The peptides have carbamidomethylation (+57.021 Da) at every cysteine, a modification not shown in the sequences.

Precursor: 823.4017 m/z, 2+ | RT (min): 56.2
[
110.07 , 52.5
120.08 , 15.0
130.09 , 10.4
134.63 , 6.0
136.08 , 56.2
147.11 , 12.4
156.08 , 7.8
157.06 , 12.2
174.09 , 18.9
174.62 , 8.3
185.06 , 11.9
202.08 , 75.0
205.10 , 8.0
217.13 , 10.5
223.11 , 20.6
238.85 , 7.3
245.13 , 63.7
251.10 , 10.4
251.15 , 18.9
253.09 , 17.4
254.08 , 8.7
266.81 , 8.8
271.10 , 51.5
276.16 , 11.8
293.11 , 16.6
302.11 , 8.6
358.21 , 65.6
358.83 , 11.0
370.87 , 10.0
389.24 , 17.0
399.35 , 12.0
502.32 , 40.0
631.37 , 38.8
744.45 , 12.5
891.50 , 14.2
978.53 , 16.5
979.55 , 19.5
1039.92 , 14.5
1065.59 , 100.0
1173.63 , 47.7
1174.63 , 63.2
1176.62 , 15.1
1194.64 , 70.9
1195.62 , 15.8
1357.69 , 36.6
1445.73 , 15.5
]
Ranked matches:
  NSSYESSFLELLEK: confident, 99%
Elemental formula: C73H112N16O27
Share of listed intensity explained: 54%
Source protein: Surfactant-associated protein 2 (SFTA2, Q6UW10)
Position in protein: 37-50
Protein's organism: Homo sapiens
Measured neutral mass: 1644.789 Da
Residues whose order the peaks leave open: N1-S2, S6-F8
Fragment assignments: 120.08 is Imm-F | 130.09 is y1-NH3 | 136.08 is Imm-Y | 147.11 is y1 | 174.09 is a2 | 185.06 is b2-NH3 | 202.08 is b2 | 223.11 is internal-SY-CO | 251.10 is internal-SY | 271.10 is b3-H2O | 276.16 is y2 | 293.11 is internal-YE | 389.24 is y3 | 502.32 is y4 | 631.37 is y5 | 744.45 is y6 | 1065.59 is y9 | 1176.62 is y10-H2O | 1194.64 is y10 | 1357.69 is y11

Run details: In terms of species, the sample is from Homo sapiens. Fragmentation | HCD.